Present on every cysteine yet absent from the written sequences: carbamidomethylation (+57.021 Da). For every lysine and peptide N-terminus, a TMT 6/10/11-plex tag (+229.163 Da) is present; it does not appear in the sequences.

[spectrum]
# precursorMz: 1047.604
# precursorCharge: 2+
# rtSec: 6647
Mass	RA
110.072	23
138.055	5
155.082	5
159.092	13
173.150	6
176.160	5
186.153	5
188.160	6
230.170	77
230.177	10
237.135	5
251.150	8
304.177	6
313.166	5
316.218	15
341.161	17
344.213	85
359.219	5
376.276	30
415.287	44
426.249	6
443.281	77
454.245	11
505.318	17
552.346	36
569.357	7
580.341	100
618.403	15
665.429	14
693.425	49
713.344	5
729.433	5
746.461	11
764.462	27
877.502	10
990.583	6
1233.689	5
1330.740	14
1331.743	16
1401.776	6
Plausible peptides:
  NVHLAPGWLMQLEK [0.99]
Monoisotopic mass: 2093.1861 Da
Intensity explained: 92%
Bond coverage: 12 of 13
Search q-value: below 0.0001
Protein match: Cytoplasmic dynein 1 heavy chain 1 (DYNC1H1, Q14204)
Stretches of unproven order: G7-W8
Peak assignments: y1 376.276 | y2 505.318 | y3 618.403 | y4 746.461 | y5 877.502 | y6 990.583 | y8 1233.689 | y9 1330.740 | y10 1401.776 | b1 344.213 | b2 443.281 | b3 580.341 | b4 693.425 | b5 764.462 | y4-NH3 729.433 | a1 316.218 | a2 415.287 | a3 552.346 | a4 665.429 | internal PG 155.082 | internal VH 237.135 | internal HL 251.150 | internal PGW 341.161 | internal PGWL 454.245 | internal PGWLMQ 713.344 | immonium H 110.072 | immonium W 159.092 | tag ion 230.170 | y9+i 1331.743

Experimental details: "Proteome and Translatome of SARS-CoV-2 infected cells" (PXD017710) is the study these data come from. Biological source: Homo sapiens. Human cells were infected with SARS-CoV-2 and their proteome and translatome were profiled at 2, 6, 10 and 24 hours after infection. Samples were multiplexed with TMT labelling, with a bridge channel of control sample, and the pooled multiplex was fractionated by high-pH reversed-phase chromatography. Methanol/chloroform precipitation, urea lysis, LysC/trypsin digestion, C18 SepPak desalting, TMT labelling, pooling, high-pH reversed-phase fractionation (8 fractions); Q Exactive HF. Experimental condition: run type: fraction series; material: cells; fraction: 7. The proteins underwent trypsin digestion. MS/MS on Q Exactive HF, fragmentation by HCD.